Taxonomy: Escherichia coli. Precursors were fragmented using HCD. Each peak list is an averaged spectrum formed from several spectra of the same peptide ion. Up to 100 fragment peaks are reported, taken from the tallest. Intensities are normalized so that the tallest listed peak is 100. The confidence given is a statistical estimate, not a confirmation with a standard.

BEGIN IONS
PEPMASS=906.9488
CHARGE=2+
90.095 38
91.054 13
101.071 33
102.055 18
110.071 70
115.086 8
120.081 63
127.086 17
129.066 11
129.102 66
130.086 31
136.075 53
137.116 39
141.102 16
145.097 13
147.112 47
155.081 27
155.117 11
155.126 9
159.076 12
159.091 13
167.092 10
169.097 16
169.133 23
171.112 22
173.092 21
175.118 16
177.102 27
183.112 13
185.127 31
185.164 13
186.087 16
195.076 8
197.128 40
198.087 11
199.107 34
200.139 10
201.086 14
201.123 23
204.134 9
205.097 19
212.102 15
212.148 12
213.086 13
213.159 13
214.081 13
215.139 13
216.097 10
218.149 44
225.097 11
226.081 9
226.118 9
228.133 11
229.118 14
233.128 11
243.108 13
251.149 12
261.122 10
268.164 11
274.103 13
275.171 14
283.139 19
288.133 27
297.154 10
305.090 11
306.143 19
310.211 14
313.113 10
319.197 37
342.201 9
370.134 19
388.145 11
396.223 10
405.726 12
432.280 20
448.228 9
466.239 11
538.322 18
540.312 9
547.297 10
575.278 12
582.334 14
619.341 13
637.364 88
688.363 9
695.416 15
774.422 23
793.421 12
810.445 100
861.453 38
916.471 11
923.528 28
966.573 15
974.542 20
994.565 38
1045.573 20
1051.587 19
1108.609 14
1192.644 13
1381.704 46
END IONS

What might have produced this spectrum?
GFTAEDFALSHPGGALGR(+10.01) (0.99)

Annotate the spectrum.
Imm-E = 102.055, Imm-H = 110.071, Imm-F = 120.081, a2 = 177.102, y1 = 185.127, int GGA = 186.087, b2 = 205.097, int PGG = 212.102, int PGGA = 283.139, b3-H2O = 288.133, b3 = 306.143, int PGGAL = 396.223, y6 = 540.312, y7 = 637.364, y8 = 774.422, y9 = 861.453, y10 = 974.542, y11 = 1045.573, y12 = 1192.644

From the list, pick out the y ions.
y1, y6, y7, y8, y9, y10, y11 and y12.

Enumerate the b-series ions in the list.
b2 and b3.

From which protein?
Arabinose 5-phosphate isomerase KdsD (kdsD, P45395), residues 183 to 200.